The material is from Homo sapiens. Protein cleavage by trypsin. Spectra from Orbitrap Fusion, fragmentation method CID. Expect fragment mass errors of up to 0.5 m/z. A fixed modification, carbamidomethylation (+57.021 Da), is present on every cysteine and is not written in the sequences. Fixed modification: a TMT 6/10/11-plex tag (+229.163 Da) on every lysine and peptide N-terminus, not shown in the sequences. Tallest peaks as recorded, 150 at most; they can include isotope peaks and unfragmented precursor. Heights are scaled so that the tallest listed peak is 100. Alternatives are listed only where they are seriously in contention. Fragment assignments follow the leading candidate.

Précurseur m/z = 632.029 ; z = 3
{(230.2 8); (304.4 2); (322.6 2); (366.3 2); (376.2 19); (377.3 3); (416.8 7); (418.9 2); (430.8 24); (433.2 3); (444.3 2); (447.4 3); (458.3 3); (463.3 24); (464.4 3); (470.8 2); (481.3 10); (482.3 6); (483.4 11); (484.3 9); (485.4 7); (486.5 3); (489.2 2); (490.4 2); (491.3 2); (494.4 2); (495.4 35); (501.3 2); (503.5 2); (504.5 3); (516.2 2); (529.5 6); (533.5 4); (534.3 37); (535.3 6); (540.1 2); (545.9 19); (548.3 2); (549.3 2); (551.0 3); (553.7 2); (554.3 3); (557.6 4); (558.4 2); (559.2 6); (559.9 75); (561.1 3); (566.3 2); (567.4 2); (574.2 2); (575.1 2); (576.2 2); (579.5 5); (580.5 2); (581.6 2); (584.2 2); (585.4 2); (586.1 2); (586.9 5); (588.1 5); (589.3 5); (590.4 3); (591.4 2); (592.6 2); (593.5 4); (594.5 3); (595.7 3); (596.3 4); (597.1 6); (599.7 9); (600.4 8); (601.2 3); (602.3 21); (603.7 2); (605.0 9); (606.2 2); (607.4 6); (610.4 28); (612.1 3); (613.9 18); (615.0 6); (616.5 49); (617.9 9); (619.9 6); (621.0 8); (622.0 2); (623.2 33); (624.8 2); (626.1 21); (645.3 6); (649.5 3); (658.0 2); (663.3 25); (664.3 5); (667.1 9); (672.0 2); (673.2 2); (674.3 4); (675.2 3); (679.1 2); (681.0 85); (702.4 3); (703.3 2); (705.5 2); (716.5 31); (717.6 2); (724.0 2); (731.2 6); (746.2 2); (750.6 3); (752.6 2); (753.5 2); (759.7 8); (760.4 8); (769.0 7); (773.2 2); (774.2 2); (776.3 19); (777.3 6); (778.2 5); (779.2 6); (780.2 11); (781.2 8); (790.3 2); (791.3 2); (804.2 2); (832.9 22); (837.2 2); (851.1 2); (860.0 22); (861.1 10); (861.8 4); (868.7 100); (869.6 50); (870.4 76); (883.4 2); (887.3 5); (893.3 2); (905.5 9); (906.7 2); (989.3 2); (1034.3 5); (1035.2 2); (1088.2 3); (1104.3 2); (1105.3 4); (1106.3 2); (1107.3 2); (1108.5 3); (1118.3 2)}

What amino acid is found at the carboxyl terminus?
Lysine [K].

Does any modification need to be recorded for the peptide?
No modification to report.

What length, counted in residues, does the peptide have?
The peptide has 11 residues.

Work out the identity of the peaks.
y1 +K	376.2
y2 +S	463.3
y3 +A	534.3
y4 +E	663.3
y5 +L	776.3
y6 +E	905.5
b4++	430.8
b5++ +E	495.4
b6++ +E	559.9
b8++ +LE	681.0
b9++ +A	716.5
b7++ or a2	616.5
y1 13C	377.3
y2 13C	464.4
y3 13C	535.3
y4 13C	664.3
y5 13C	777.3

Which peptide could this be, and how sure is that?
1) GKSEEELEASK [99%]

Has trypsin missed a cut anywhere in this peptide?
1; cleavage was missed after K2.